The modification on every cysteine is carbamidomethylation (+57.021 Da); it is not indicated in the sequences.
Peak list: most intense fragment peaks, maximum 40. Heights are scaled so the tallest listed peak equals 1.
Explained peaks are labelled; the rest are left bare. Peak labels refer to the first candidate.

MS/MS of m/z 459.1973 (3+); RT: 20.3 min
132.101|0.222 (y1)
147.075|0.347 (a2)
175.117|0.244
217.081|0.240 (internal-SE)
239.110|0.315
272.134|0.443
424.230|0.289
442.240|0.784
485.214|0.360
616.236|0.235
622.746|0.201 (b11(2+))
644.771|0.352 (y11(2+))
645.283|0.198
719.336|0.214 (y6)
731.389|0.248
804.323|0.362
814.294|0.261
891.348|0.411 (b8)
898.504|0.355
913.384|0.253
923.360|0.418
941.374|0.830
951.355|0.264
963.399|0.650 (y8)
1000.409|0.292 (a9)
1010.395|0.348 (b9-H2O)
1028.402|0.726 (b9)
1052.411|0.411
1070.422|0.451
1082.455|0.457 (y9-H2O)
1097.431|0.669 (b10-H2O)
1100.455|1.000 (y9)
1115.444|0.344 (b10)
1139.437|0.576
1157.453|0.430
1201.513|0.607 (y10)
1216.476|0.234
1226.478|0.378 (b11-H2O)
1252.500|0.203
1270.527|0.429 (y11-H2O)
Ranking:
#1 SSTHDEYAHSEL (0.99)
Calculated mass: 1374.5688 Da
Intensity explained: 49%
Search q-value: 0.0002
From protein: GH21273p (BEST:LD29996, Q9VNA3)
Position in protein: 205-216
Taxon: Drosophila melanogaster
Observed mass: 1374.570 Da
Order not shown by the fragments: D5-E6, Y7-A8

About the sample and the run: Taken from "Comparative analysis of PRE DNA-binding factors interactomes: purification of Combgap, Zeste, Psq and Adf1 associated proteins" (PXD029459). In terms of species, the sample is from Drosophila melanogaster. Sample conditions: strain: S2 cells; material: nuclear extract; extract: immunoprecipitation eluate. Protein cleavage by trypsin. The instrument was Orbitrap Fusion Lumos.